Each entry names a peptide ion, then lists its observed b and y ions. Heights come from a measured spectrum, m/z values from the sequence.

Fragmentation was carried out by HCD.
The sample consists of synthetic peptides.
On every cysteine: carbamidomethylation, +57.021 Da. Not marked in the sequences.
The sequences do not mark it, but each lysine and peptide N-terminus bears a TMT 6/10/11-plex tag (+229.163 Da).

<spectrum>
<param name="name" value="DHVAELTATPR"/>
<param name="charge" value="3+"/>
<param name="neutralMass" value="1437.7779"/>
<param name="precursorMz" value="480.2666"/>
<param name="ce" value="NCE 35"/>
<mass_to_charge>175.119 241.632 272.172 291.166 326.684 345.197 373.219 391.206 444.257 447.748 482.256 498.272 545.304 581.324 652.362 658.388 781.404 787.431 858.468</mass_to_charge>
<I>60 200 70 280 300 170 60 290 180 30 1000 10 380 120 70 200 100 170 150</I>
<ann>"y_1+" "b_2++" "y_2+" "b_3++" "b_4++" "b_1+" "y_3+" "b_5++" "y_4+" "b_6++" "b_2+" "b_7++" "y_5+" "b_3+" "b_4+" "y_6+" "b_5+" "y_7+" "y_8+"</ann>
</spectrum>

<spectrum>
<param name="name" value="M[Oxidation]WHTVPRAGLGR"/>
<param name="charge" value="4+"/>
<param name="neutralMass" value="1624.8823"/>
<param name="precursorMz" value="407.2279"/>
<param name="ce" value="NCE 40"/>
<mass_to_charge>175.119 232.140 315.196 345.224 350.676 355.209 363.722 377.206 401.199 402.246 413.256 463.780 473.283 532.310 563.285 625.349 726.437</mass_to_charge>
<I>475 213 66 98 66 590 1000 295 49 394 558 885 672 246 49 16 98</I>
<ann>"y_1+" "y_2+" "y_6++" "y_3+" "b_3++" "y_10+++" "y_7++" "b_1+" "b_4++" "y_4+" "y_8++" "y_9++" "y_5+" "y_10++" "b_2+" "y_11++" "y_7+"</ann>
</spectrum>

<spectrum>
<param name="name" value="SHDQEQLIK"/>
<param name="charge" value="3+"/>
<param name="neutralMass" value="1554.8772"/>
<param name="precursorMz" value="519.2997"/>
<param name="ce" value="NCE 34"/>
<mass_to_charge>227.634 285.148 317.202 349.177 376.276 413.698 454.261 477.728 489.360 534.270 569.288 602.444 697.347 730.502 826.389 859.545 954.448</mass_to_charge>
<I>230 320 110 590 1000 490 230 360 940 30 650 480 140 110 240 70 60</I>
<ann>"b_2++" "b_3++" "b_1+" "b_4++" "y_1+" "b_5++" "b_2+" "b_6++" "y_2+" "b_7++" "b_3+" "y_3+" "b_4+" "y_4+" "b_5+" "y_5+" "b_6+"</ann>
</spectrum>

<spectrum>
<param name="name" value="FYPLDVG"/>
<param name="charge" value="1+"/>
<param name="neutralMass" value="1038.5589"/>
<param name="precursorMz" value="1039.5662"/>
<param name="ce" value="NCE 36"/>
<mass_to_charge>377.239 500.271 540.302 637.355 663.335 750.439 865.466 964.534</mass_to_charge>
<I>840 150 1000 100 70 160 890 160</I>
<ann>"b_1+" "y_5+" "b_2+" "b_3+" "y_6+" "b_4+" "b_5+" "b_6+"</ann>
</spectrum>

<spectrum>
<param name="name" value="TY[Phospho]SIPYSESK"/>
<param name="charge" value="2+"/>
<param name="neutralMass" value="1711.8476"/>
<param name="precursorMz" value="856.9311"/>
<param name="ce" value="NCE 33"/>
<mass_to_charge>331.218 376.276 463.308 574.248 592.350 661.280 679.382 774.364 842.446 871.416 939.498 1034.480 1052.583 1139.615 1250.554 1337.586 1382.644</mass_to_charge>
<I>110 140 240 60 80 230 140 580 60 20 1000 60 60 70 40 10 30</I>
<ann>"b_1+" "y_1+" "y_2+" "b_2+" "y_3+" "b_3+" "y_4+" "b_4+" "y_5+" "b_5+" "y_6+" "b_6+" "y_7+" "y_8+" "b_8+" "b_9+" "y_9+"</ann>
</spectrum>